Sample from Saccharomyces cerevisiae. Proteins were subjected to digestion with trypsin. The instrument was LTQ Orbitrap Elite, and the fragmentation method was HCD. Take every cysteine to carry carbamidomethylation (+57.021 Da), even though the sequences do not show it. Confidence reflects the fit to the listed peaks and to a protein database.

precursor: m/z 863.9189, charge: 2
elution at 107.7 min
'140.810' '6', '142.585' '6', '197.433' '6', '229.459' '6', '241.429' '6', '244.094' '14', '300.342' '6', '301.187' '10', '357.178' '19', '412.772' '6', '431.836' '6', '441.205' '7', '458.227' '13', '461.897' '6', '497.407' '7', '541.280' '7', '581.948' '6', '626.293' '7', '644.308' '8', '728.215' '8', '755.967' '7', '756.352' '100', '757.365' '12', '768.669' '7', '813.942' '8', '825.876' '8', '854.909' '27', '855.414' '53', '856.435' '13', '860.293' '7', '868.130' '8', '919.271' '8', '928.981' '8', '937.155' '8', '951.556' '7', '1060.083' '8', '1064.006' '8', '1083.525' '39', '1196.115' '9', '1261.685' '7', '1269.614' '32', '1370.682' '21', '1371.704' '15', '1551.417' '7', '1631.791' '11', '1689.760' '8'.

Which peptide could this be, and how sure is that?
QDITWK[+100.0160]VPEGGDGPK
How sure: very strong
Runners-up: nothing close

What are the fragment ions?
b2 244.09
y3 301.19
b3 357.18
b4-NH3 441.21
b4 458.23
b5-H2O 626.29
b5 644.31
y8 756.35
p-H2O 2+ 854.91
y9 855.41
y10 1083.53
y11 1269.61
y12 1370.68

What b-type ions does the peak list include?
b2, b3, b4 and b5.